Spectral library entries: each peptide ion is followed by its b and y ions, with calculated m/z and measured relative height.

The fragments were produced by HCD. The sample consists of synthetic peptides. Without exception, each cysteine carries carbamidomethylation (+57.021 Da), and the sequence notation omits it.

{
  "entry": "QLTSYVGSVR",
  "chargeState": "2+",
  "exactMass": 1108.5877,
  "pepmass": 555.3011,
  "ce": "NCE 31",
  "peakList": [[175.119, 45, "y1"], [242.150, 14, "b2"], [274.187, 1, "y2"], [343.198, 11, "b3"], [361.219, 13, "y3"], [418.241, 72, "y4"], [430.230, 1, "b4"], [491.272, 1, "y9^2"], [517.309, 49, "y5"], [593.293, 5, "b5"], [680.373, 36, "y6"], [692.361, 1, "b6"], [749.383, 7, "b7"], [767.405, 49, "y7"], [868.452, 100, "y8"], [981.536, 11, "y9"]]
}

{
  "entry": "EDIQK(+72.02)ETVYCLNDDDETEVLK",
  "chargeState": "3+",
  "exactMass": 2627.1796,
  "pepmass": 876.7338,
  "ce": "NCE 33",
  "peakList": [[147.113, 46, "y1"], [245.077, 43, "b2"], [260.197, 46, "y2"], [358.161, 13, "b3"], [359.265, 35, "y3"], [458.717, 9, "b7^2"], [486.219, 17, "b4"], [488.308, 19, "y4"], [589.356, 36, "y5"], [686.336, 49, "b5"], [718.398, 23, "y6"], [815.378, 24, "b6"], [833.425, 32, "y7"], [916.426, 26, "b7"], [948.452, 48, "y8"], [1015.494, 33, "b8"], [1063.479, 60, "y9"], [1177.522, 100, "y10"], [1290.606, 59, "y11"]]
}

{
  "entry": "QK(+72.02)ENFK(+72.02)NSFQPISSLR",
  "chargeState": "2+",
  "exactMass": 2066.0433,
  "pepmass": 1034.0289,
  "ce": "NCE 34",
  "peakList": [[175.119, 28, "y1"], [288.203, 3, "y2"], [329.182, 10, "b2"], [375.235, 4, "y3"], [462.267, 9, "y4"], [474.269, 2, "y8^2"], [672.404, 46, "y6"], [800.462, 7, "y7"], [947.531, 8, "y8"], [1034.563, 100, "y9"], [1148.606, 23, "y10"], [1348.722, 14, "y11"], [1495.790, 8, "y12"], [1609.833, 7, "y13"], [1738.876, 7, "y14"]]
}